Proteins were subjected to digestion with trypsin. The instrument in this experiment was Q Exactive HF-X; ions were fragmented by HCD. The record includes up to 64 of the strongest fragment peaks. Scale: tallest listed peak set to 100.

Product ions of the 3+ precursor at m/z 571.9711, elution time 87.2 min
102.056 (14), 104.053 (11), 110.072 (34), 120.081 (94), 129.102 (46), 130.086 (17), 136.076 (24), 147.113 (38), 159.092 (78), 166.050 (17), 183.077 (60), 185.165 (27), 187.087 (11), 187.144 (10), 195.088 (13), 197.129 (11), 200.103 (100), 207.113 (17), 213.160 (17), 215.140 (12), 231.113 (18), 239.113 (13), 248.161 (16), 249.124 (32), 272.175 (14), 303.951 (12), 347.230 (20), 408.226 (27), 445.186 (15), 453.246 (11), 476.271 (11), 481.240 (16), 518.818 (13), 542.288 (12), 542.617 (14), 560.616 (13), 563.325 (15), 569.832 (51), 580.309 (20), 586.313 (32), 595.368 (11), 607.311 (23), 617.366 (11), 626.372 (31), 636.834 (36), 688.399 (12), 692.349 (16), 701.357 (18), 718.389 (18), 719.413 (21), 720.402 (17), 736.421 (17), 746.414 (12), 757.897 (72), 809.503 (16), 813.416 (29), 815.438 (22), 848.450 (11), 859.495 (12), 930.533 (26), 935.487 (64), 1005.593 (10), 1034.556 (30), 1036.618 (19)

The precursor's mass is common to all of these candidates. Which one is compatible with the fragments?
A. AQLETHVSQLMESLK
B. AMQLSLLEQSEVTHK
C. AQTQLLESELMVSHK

A, namely AQLETHVSQLMESLK. Looking at matched b and y ions, we get 13 for A, 1 for B and 4 for C.

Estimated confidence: 90%
Peak identities:
y(1)	147.113
y(3)	347.230
y(4)	476.271
y(5)	607.311
y(6)	720.402
y(7)	848.450
y(8)	935.487
y(9)	1034.556
y(10)++	586.313
y(11)++	636.834
y(12)++	701.357
y(13)++	757.897
b(2)	200.103
y(1)-H2O	129.102
y(1)-NH3	130.086
y(12)-H2O++	692.349
y(14)-NH3++	813.416
b(2)-NH3	183.077
internal TH	239.113
internal LETH	481.240
immonium E	102.056
immonium M	104.053
immonium H	110.072